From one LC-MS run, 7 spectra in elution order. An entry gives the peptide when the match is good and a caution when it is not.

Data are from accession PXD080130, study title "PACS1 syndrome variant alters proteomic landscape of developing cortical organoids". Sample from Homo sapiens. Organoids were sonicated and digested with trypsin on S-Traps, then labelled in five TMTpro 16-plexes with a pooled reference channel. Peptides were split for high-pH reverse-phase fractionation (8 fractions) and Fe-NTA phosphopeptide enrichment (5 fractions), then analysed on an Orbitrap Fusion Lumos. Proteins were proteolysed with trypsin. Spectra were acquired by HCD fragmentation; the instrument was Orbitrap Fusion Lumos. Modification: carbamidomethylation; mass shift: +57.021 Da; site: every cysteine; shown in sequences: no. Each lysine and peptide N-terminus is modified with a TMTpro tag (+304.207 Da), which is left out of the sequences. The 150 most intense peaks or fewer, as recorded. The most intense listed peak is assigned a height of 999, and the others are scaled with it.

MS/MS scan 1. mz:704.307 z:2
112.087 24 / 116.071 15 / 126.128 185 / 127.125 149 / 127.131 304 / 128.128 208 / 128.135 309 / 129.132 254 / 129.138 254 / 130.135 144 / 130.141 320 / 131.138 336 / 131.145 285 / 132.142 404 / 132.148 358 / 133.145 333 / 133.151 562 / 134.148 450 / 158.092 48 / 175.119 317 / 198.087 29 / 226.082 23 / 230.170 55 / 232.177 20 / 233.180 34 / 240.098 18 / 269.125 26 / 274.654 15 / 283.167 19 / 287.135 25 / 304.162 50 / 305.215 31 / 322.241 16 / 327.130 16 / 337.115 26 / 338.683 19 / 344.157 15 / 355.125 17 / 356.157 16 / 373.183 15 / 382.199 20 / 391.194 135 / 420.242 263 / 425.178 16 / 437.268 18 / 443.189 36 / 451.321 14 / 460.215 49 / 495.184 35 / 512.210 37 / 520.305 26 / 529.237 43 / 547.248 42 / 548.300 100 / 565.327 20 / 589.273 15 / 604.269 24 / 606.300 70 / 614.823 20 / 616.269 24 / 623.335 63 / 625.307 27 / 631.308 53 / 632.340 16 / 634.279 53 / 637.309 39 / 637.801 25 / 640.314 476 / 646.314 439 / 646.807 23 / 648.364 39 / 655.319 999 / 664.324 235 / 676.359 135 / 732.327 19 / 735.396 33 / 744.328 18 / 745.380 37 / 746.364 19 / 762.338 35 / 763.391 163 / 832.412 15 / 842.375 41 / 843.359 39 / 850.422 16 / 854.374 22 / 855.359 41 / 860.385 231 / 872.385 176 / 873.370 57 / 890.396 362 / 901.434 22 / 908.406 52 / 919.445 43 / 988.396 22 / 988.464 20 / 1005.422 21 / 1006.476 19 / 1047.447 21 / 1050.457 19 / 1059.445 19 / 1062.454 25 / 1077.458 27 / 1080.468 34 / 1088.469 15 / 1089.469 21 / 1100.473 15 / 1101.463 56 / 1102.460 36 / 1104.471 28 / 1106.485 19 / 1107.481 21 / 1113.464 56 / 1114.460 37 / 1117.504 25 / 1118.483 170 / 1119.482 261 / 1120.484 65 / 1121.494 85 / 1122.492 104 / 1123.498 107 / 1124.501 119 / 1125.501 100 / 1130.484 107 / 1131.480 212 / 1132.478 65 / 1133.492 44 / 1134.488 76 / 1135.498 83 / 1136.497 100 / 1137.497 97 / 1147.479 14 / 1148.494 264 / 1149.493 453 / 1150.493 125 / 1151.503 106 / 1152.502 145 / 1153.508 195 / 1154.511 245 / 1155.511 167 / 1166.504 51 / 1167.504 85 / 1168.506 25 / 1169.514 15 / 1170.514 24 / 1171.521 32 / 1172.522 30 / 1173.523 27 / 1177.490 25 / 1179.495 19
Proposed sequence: DQQSSS(ph)SER
Estimated confidence: 95%
Peak labels:
m/z 112.087: R-NH3 immonium
m/z 126.128: reporter ion
m/z 127.125: reporter ion
m/z 127.131: reporter ion
m/z 128.128: reporter ion
m/z 128.135: reporter ion
m/z 129.132: reporter ion
m/z 129.138: reporter ion
m/z 130.135: reporter ion
m/z 130.141: reporter ion
m/z 131.138: reporter ion
m/z 131.145: reporter ion
m/z 132.142: reporter ion
m/z 132.148: reporter ion
m/z 133.145: reporter ion
m/z 133.151: reporter ion
m/z 134.148: reporter ion
m/z 158.092: y1-NH3
m/z 175.119: y1
m/z 287.135: y2-NH3
m/z 304.162: y2
m/z 305.215: whole tag
m/z 344.157: int QQS
m/z 373.183: y3-H2O
m/z 391.194: y3
m/z 420.242: b1
m/z 460.215: y4-H3PO4
m/z 520.305: a2
m/z 547.248: y5-H3PO4
m/z 548.300: b2
m/z 634.279: y6-H3PO4
m/z 648.364: a3
m/z 655.319: parent-H3PO4^2+
m/z 676.359: b3
m/z 735.396: a4
m/z 745.380: b4-H2O
m/z 746.364: b4-NH3
m/z 762.338: y7-H3PO4
m/z 763.391: b4
m/z 832.412: b5-H2O
m/z 850.422: b5
m/z 890.396: y8-H3PO4
m/z 919.445: b6-H3PO4
m/z 1006.476: b7-H3PO4

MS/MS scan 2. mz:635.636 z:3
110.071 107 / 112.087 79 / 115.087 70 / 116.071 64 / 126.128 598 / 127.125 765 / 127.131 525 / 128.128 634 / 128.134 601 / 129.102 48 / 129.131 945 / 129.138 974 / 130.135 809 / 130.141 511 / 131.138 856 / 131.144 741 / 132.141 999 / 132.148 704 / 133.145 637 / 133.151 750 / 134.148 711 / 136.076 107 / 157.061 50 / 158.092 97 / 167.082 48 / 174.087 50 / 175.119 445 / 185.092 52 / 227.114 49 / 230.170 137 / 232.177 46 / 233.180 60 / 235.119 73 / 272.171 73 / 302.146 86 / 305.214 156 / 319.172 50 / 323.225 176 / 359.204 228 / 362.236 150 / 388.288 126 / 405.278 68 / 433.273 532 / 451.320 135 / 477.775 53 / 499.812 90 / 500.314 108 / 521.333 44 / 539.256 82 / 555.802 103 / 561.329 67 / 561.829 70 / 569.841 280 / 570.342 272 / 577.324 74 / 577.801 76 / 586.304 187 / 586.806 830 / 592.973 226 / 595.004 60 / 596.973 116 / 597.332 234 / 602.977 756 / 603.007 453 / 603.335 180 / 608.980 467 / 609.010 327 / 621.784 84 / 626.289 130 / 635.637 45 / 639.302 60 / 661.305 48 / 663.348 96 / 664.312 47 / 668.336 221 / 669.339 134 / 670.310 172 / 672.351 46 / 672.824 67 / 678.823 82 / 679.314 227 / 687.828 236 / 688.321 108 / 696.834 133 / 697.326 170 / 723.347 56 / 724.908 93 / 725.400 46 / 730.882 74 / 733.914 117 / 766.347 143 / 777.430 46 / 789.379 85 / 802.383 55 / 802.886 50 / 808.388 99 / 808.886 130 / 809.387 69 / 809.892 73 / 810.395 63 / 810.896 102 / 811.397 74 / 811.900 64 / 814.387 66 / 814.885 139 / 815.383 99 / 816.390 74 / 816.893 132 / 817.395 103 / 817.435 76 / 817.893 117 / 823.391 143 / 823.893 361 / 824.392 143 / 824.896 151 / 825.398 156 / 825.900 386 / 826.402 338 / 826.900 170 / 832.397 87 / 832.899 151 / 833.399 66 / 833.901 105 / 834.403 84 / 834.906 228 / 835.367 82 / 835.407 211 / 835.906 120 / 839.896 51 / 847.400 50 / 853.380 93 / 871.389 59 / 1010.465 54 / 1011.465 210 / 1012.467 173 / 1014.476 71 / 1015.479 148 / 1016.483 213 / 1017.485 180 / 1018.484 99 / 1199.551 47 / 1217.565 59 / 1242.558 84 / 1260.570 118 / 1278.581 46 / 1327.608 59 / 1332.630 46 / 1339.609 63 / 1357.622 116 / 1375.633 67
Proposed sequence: GAPPGNRSS(ph)ASGYGSR
Estimated confidence: 90%
Close rivals: GAPPGNRS(ph)SASGYGSR (prob. 10%)
Peak labels (top candidate):
m/z 112.087: R-NH3 immonium
m/z 126.128: reporter ion
m/z 127.125: reporter ion
m/z 127.131: reporter ion
m/z 128.128: reporter ion
m/z 128.134: reporter ion
m/z 129.131: reporter ion
m/z 129.138: reporter ion
m/z 130.135: reporter ion
m/z 130.141: reporter ion
m/z 131.138: reporter ion
m/z 131.144: reporter ion
m/z 132.141: reporter ion
m/z 132.148: reporter ion
m/z 133.145: reporter ion
m/z 133.151: reporter ion
m/z 134.148: reporter ion
m/z 136.076: Y immonium
m/z 158.092: y1-NH3
m/z 175.119: y1
m/z 302.146: y3-NH3
m/z 305.214: whole tag
m/z 319.172: y3
m/z 362.236: b1
m/z 405.278: a2
m/z 433.273: b2
m/z 477.775: b7^2+
m/z 539.256: y5
m/z 555.802: b9-H3PO4^2+
m/z 602.977: parent-H3PO4^3+
m/z 626.289: y6
m/z 635.637: parent^3+
m/z 639.302: y13-H3PO4^2+
m/z 663.348: b12-H3PO4^2+
m/z 679.314: y7-H2O
m/z 687.828: y14-H3PO4^2+
m/z 697.326: y7
m/z 723.347: y15-H3PO4^2+
m/z 766.347: y8-H3PO4
m/z 853.380: y9-H3PO4

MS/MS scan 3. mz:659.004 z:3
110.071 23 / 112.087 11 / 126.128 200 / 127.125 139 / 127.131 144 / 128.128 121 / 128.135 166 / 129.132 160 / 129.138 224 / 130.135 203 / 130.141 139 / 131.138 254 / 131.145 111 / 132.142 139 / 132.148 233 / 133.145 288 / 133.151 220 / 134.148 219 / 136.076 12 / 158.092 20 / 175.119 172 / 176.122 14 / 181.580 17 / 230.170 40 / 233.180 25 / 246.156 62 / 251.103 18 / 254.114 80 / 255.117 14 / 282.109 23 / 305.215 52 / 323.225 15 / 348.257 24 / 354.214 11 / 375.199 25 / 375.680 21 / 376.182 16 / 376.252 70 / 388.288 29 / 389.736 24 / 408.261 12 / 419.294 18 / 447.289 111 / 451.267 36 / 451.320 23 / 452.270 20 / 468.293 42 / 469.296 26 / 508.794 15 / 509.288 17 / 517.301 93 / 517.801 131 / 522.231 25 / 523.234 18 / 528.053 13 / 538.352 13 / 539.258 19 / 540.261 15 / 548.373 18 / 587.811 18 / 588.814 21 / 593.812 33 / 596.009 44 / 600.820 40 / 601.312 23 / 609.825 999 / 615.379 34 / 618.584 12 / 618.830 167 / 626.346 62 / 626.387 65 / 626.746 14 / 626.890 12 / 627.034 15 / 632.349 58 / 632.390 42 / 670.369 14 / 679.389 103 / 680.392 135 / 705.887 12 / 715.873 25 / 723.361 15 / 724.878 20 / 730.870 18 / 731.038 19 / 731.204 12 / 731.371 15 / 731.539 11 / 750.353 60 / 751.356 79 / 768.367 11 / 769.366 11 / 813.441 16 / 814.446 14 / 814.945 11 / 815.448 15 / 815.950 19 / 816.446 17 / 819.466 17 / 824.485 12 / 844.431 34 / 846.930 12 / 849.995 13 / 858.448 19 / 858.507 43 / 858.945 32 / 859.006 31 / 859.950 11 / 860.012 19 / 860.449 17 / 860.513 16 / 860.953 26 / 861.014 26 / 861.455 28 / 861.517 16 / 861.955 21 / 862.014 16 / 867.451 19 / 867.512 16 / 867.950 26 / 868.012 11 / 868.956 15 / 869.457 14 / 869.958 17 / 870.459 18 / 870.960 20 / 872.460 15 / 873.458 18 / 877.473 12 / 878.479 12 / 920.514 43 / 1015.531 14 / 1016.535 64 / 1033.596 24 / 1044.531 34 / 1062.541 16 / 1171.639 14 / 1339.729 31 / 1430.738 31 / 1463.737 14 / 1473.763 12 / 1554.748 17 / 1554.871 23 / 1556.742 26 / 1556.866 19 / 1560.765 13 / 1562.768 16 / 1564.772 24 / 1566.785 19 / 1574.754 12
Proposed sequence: AAPACS(ph)PKEEAR
Estimated confidence: 99%
Peak labels:
m/z 112.087: R-NH3 immonium
m/z 126.128: reporter ion
m/z 127.125: reporter ion
m/z 127.131: reporter ion
m/z 128.128: reporter ion
m/z 128.135: reporter ion
m/z 129.132: reporter ion
m/z 129.138: reporter ion
m/z 130.135: reporter ion
m/z 130.141: reporter ion
m/z 131.138: reporter ion
m/z 131.145: reporter ion
m/z 132.142: reporter ion
m/z 132.148: reporter ion
m/z 133.145: reporter ion
m/z 133.151: reporter ion
m/z 134.148: reporter ion
m/z 158.092: y1-NH3
m/z 175.119: y1
m/z 176.122: y1 13C
m/z 246.156: y2
m/z 305.215: whole tag
m/z 348.257: a1
m/z 375.199: y3
m/z 376.252: b1
m/z 419.294: a2
m/z 447.289: b2
m/z 517.301: y6^2+
m/z 615.379: b4
m/z 626.346: parent-H3PO4^3+
m/z 715.873: y10-H3PO4^2+
m/z 844.431: b6-H3PO4
m/z 1033.596: y6
m/z 1430.738: y10-H3PO4

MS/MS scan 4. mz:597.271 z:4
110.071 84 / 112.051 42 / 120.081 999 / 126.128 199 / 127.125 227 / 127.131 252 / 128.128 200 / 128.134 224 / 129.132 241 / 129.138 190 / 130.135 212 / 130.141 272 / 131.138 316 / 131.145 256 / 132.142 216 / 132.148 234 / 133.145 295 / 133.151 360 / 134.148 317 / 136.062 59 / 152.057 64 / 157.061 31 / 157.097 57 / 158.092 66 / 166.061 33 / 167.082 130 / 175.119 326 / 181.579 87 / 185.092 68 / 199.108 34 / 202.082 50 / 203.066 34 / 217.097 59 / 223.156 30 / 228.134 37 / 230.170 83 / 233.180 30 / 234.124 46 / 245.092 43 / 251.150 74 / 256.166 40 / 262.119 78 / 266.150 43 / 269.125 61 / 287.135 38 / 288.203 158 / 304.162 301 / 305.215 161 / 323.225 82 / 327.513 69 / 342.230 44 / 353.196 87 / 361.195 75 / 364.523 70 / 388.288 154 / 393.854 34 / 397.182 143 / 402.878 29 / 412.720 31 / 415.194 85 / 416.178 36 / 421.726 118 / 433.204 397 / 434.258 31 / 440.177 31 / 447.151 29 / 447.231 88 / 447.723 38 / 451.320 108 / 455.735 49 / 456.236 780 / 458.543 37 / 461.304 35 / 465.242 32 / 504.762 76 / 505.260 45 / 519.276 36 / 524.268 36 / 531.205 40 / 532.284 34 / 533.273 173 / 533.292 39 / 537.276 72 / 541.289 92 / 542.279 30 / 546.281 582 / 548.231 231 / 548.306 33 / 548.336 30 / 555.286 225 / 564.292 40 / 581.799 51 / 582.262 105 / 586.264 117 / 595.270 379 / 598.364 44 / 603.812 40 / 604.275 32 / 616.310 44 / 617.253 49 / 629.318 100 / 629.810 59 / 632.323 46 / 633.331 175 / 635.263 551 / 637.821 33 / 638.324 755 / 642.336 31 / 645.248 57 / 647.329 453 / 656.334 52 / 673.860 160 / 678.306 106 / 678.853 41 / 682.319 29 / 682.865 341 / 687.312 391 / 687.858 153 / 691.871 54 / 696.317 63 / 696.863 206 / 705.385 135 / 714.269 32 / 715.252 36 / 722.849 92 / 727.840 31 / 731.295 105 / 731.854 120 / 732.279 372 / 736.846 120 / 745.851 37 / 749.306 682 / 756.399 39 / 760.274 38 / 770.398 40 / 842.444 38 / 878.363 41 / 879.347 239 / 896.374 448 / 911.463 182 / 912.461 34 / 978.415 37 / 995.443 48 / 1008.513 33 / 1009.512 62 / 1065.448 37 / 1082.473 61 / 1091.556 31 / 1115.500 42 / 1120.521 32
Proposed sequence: ERDHS(ph)PTPSVFNSDEER
Estimated confidence: 99%
Peak labels:
m/z 110.071: H immonium
m/z 120.081: F immonium
m/z 126.128: reporter ion
m/z 127.125: reporter ion
m/z 127.131: reporter ion
m/z 128.128: reporter ion
m/z 128.134: reporter ion
m/z 129.132: reporter ion
m/z 129.138: reporter ion
m/z 130.135: reporter ion
m/z 130.141: reporter ion
m/z 131.138: reporter ion
m/z 131.145: reporter ion
m/z 132.142: reporter ion
m/z 132.148: reporter ion
m/z 133.145: reporter ion
m/z 133.151: reporter ion
m/z 134.148: reporter ion
m/z 157.097: int PS-CO
m/z 158.092: y1-NH3
m/z 167.082: int PS-H2O
m/z 175.119: y1
m/z 185.092: int PS
m/z 199.108: int PT
m/z 202.082: int NS
m/z 203.066: int SD
m/z 234.124: int FN-CO
m/z 262.119: int FN
m/z 287.135: y2-NH3
m/z 304.162: y2
m/z 305.215: whole tag
m/z 353.196: b3^2+
m/z 412.720: b4-H2O^2+
m/z 415.194: y3-H2O
m/z 416.178: y3-NH3
m/z 421.726: b4^2+
m/z 433.204: y3
m/z 434.258: b1
m/z 440.177: y7-NH3^2+
m/z 456.236: b5-H3PO4^2+
m/z 504.762: b6-H3PO4^2+
m/z 505.260: b6-H3PO4^2+ 13C
m/z 531.205: y4-NH3
m/z 548.231: y4
m/z 555.286: b7-H3PO4^2+
m/z 595.270: b7-H2O^2+
m/z 603.812: b8-H3PO4^2+
m/z 604.275: b7^2+
m/z 617.253: y5-H2O
m/z 635.263: y5
m/z 647.329: b9-H3PO4^2+
m/z 687.312: b9-H2O^2+
m/z 696.317: b9^2+
m/z 696.863: b10-H3PO4^2+
m/z 705.385: b3
m/z 731.295: y6-H2O
m/z 732.279: y6-NH3
m/z 736.846: b10-H2O^2+
m/z 745.851: b10^2+
m/z 749.306: y6
m/z 770.398: b11-H3PO4^2+
m/z 842.444: b4
m/z 878.363: y7-H2O
m/z 879.347: y7-NH3
m/z 896.374: y7
m/z 911.463: b5-H3PO4
m/z 912.461: b5-H3PO4 13C
m/z 978.415: y8-NH3
m/z 995.443: y8
m/z 1008.513: b6-H3PO4
m/z 1065.448: y9-NH3
m/z 1082.473: y9

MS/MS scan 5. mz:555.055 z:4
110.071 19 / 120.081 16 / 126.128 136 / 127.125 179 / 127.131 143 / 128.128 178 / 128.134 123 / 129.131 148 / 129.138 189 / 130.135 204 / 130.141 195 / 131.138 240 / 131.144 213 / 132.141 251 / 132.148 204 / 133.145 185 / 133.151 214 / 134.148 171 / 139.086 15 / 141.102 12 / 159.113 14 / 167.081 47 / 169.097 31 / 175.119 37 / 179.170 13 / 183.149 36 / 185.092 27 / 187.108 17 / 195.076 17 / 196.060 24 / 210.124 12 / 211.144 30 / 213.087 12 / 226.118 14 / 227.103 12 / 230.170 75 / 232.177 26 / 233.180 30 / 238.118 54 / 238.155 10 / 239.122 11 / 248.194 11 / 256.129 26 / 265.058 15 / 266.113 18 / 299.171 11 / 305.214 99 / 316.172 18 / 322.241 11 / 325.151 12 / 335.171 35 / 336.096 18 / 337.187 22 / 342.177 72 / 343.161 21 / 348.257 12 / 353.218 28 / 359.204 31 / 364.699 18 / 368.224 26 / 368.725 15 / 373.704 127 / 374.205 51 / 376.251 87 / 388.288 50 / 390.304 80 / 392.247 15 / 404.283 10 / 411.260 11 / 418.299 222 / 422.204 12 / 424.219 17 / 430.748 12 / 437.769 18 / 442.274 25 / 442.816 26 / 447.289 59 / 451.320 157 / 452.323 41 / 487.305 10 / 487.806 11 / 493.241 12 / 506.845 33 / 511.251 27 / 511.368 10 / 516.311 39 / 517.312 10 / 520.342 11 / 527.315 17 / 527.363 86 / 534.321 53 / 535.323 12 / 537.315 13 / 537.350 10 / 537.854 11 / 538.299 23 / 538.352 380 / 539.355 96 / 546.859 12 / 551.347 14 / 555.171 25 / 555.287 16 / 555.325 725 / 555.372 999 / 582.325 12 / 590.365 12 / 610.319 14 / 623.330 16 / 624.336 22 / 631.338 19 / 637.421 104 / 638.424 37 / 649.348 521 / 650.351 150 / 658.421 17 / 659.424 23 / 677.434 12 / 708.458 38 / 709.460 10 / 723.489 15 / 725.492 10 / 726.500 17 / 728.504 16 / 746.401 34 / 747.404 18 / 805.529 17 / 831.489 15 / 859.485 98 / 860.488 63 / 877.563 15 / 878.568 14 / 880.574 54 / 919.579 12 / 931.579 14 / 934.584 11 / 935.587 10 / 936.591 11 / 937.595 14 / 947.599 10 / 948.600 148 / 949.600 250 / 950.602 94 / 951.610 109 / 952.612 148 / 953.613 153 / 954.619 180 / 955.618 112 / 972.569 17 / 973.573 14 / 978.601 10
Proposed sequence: AASDPLLSSVS(ph)PAVSK
Estimated confidence: 90%
Peak labels:
m/z 126.128: reporter ion
m/z 127.125: reporter ion
m/z 127.131: reporter ion
m/z 128.128: reporter ion
m/z 128.134: reporter ion
m/z 129.131: reporter ion
m/z 129.138: reporter ion
m/z 130.135: reporter ion
m/z 130.141: reporter ion
m/z 131.138: reporter ion
m/z 131.144: reporter ion
m/z 132.141: reporter ion
m/z 132.148: reporter ion
m/z 133.145: reporter ion
m/z 133.151: reporter ion
m/z 134.148: reporter ion
m/z 305.214: whole tag
m/z 336.096: int S(ph)PA
m/z 348.257: a1
m/z 376.251: b1
m/z 411.260: int PLLS
m/z 437.769: y6-H3PO4^2+
m/z 447.289: b2
m/z 451.320: y1
m/z 452.323: y1 13C
m/z 487.305: y7-H3PO4^2+
m/z 487.806: y7-H3PO4^2+ 13C
m/z 516.311: b3-H2O
m/z 517.312: b3-H2O 13C
m/z 520.342: y2-H2O
m/z 534.321: b3
m/z 535.323: b3 13C
m/z 538.352: y2
m/z 539.355: y2 13C
m/z 623.330: y9^2+
m/z 631.338: b4-H2O
m/z 637.421: y3
m/z 638.424: y3 13C
m/z 649.348: b4
m/z 650.351: b4 13C
m/z 708.458: y4
m/z 709.460: y4 13C
m/z 746.401: b5
m/z 747.404: b5 13C
m/z 831.489: a6
m/z 859.485: b6
m/z 860.488: b6 13C
m/z 972.569: b7
m/z 973.573: b7 13C

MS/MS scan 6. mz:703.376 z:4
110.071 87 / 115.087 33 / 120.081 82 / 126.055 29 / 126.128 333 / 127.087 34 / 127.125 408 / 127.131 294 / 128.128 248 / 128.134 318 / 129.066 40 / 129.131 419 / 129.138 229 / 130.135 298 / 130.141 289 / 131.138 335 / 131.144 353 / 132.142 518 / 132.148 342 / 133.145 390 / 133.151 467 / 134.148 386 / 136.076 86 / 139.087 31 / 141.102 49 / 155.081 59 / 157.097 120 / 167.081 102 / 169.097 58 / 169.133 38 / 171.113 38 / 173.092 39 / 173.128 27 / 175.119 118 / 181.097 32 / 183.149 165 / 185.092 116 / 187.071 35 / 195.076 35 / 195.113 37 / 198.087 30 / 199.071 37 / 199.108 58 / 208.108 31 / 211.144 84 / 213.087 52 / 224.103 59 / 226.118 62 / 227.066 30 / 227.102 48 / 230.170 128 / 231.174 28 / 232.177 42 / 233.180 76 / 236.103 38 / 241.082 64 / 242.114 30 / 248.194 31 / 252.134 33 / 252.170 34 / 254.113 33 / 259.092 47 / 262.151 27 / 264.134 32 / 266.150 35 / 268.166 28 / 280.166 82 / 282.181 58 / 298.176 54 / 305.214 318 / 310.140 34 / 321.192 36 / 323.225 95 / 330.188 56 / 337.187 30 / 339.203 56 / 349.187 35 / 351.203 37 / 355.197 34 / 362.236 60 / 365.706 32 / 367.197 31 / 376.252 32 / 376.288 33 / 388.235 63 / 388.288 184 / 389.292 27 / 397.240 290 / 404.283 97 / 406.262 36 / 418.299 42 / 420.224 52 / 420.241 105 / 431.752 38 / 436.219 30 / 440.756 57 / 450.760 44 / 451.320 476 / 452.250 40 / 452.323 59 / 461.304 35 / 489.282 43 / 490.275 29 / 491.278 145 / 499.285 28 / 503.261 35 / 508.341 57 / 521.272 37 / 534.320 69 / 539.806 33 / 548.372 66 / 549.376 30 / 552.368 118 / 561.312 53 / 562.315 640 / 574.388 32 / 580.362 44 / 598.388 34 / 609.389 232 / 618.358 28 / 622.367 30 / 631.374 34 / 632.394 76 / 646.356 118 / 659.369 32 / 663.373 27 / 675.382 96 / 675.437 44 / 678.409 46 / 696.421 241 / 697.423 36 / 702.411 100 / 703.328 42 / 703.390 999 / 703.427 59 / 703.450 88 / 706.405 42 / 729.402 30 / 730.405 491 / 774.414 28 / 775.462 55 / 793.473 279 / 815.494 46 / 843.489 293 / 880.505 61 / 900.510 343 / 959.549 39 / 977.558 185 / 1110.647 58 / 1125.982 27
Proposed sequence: DAAPALGPLSSS(ph)PLATPSPSGTK
Estimated confidence: 60%
Close rivals: DAAPALGPLSS(ph)SPLATPSPSGTK (prob. 15%); DAAPALGPLS(ph)SSPLATPSPSGTK (prob. 15%); DAAPALGPLSSSPLAT(ph)PSPSGTK (prob. 5%)
Peak labels (top candidate):
m/z 126.128: reporter ion
m/z 127.087: int GP-CO
m/z 127.125: reporter ion
m/z 127.131: reporter ion
m/z 128.128: reporter ion
m/z 128.134: reporter ion
m/z 129.131: reporter ion
m/z 129.138: reporter ion
m/z 130.135: reporter ion
m/z 130.141: reporter ion
m/z 131.138: reporter ion
m/z 131.144: reporter ion
m/z 132.142: reporter ion
m/z 132.148: reporter ion
m/z 133.145: reporter ion
m/z 133.151: reporter ion
m/z 134.148: reporter ion
m/z 141.102: int AP-CO
m/z 155.081: int GP
m/z 157.097: int PS-CO
m/z 167.081: int PS-H2O
m/z 169.097: int AP
m/z 171.113: int LG
m/z 173.092: int AT
m/z 181.097: int TP-H2O
m/z 183.149: int PL-CO
m/z 185.092: int PS
m/z 199.108: int TP
m/z 211.144: int PL
m/z 224.103: int PSG-H2O
m/z 242.114: int PSG
m/z 268.166: int LGP
m/z 280.166: int PLS-H2O
m/z 282.181: int PAL
m/z 298.176: int PLS
m/z 305.214: whole tag
m/z 339.203: int PALG
m/z 355.197: int GPLS
m/z 388.235: y5-H2O^2+
m/z 397.240: y5^2+
m/z 420.241: b1
m/z 431.752: y6-H2O^2+
m/z 440.756: y6^2+
m/z 451.320: y1
m/z 452.323: y1 13C
m/z 489.282: y7^2+
m/z 491.278: b2
m/z 534.320: a3
m/z 539.806: y8^2+
m/z 552.368: y2
m/z 562.315: b3
m/z 609.389: y3
m/z 631.374: a4
m/z 659.369: b4
m/z 678.409: y4-H2O
m/z 696.421: y4
m/z 697.423: y4 13C
m/z 702.411: a5
m/z 730.405: b5
m/z 775.462: y5-H2O
m/z 793.473: y5
m/z 815.494: a6
m/z 843.489: b6
m/z 880.505: y6
m/z 900.510: b7
m/z 959.549: y7-H2O
m/z 977.558: y7
m/z 1110.647: b9

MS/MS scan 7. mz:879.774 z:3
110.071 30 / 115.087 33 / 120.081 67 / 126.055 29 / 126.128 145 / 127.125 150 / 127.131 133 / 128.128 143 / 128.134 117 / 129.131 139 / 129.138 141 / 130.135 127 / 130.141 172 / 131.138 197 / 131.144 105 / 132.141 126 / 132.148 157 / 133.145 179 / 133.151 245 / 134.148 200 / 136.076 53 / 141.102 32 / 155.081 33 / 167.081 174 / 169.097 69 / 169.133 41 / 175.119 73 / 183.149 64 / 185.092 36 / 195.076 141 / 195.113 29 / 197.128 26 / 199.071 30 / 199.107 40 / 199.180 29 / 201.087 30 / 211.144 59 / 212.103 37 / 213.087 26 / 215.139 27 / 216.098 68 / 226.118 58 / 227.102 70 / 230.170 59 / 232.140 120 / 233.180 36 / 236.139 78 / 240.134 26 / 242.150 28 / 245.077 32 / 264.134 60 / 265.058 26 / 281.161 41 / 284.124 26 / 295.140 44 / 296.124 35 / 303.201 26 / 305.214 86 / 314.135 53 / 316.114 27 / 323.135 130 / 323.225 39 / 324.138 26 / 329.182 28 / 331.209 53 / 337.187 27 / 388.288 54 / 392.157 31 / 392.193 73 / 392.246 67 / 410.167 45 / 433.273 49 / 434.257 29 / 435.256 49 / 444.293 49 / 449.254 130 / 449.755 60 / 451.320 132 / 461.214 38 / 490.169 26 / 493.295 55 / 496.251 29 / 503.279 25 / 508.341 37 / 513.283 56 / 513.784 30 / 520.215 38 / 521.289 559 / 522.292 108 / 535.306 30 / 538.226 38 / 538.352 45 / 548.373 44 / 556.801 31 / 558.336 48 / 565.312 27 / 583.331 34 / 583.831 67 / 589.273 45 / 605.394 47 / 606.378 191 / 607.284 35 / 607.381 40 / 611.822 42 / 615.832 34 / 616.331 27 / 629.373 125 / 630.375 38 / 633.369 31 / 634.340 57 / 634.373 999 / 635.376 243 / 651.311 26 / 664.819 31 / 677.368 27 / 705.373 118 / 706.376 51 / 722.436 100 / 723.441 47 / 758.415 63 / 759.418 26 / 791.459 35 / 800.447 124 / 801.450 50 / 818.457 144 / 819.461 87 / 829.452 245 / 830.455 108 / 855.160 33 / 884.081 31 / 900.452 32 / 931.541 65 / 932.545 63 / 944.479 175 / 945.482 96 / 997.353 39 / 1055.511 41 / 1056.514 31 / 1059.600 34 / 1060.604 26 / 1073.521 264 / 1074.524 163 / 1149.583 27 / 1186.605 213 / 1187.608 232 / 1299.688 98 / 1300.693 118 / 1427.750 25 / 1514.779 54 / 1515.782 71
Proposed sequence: SEIPS(ph)PQSQLLEDAEANLVGR
Estimated confidence: 95%
Peak labels:
m/z 126.128: reporter ion
m/z 127.125: reporter ion
m/z 127.131: reporter ion
m/z 128.128: reporter ion
m/z 128.134: reporter ion
m/z 129.131: reporter ion
m/z 129.138: reporter ion
m/z 130.135: reporter ion
m/z 130.141: reporter ion
m/z 131.138: reporter ion
m/z 131.144: reporter ion
m/z 132.141: reporter ion
m/z 132.148: reporter ion
m/z 133.145: reporter ion
m/z 133.151: reporter ion
m/z 134.148: reporter ion
m/z 175.119: y1
m/z 183.149: int IP-CO
m/z 201.087: int AE
m/z 211.144: int IP
m/z 216.098: int QS
m/z 226.118: int PQ
m/z 232.140: y2
m/z 242.150: int QL
m/z 245.077: int ED
m/z 265.058: int PS(ph)
m/z 305.214: whole tag
m/z 316.114: int EDA
m/z 329.182: int SQL
m/z 331.209: y3
m/z 392.246: b1
m/z 444.293: y4
m/z 490.169: int PS(ph)PQ
m/z 493.295: a2
m/z 503.279: b2-H2O
m/z 521.289: b2
m/z 522.292: b2 13C
m/z 558.336: y5
m/z 606.378: a3
m/z 607.381: a3 13C
m/z 629.373: y6
m/z 630.375: y6 13C
m/z 634.373: b3
m/z 635.376: b3 13C
m/z 705.373: y13-H2O^2+
m/z 758.415: y7
m/z 759.418: y7 13C
m/z 800.447: b5-H3PO4
m/z 801.450: b5-H3PO4 13C
m/z 829.452: y8
m/z 830.455: y8 13C
m/z 944.479: y9
m/z 945.482: y9 13C
m/z 1055.511: y10-H2O
m/z 1056.514: y10-H2O 13C
m/z 1073.521: y10
m/z 1074.524: y10 13C
m/z 1186.605: y11
m/z 1187.608: y11 13C
m/z 1299.688: y12
m/z 1300.693: y12 13C
m/z 1427.750: y13
m/z 1514.779: y14
m/z 1515.782: y14 13C